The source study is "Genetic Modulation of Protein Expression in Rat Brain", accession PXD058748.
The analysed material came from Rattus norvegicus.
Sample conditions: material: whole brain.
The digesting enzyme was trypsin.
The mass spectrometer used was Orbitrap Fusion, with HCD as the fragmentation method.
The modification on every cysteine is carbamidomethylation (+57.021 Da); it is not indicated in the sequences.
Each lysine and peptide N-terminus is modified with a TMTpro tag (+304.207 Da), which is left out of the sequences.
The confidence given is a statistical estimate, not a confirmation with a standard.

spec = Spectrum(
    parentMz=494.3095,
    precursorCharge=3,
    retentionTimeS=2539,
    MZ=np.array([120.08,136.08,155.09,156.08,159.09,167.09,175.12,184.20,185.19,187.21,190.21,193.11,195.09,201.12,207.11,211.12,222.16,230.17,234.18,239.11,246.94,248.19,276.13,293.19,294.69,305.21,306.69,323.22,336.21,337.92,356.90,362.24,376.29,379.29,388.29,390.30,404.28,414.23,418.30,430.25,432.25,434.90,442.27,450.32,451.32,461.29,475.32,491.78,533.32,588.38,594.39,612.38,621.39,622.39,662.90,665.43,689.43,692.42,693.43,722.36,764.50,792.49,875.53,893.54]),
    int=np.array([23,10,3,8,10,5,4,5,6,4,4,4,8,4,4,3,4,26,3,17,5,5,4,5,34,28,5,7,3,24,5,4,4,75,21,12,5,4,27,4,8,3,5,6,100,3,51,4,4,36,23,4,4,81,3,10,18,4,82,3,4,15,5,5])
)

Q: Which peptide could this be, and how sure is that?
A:
* LGFAVTHK, 99%

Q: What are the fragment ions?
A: {"immonium F": 120.08, "int VT": 201.12, "int TH-CO": 211.12, "int TH": 239.11, "int GFA": 276.13, "y2++": 294.69, "intact tag": 305.21, "y3-H2O++": 336.21, "a1": 390.30, "b1": 418.30, "y1": 451.32, "b2": 475.32, "y2": 588.38, "a3": 594.39, "b3": 622.39, "a4": 665.43, "y3": 689.43, "b4": 693.43, "a5": 764.50, "b5": 792.49, "b6-H2O": 875.53, "b6": 893.54}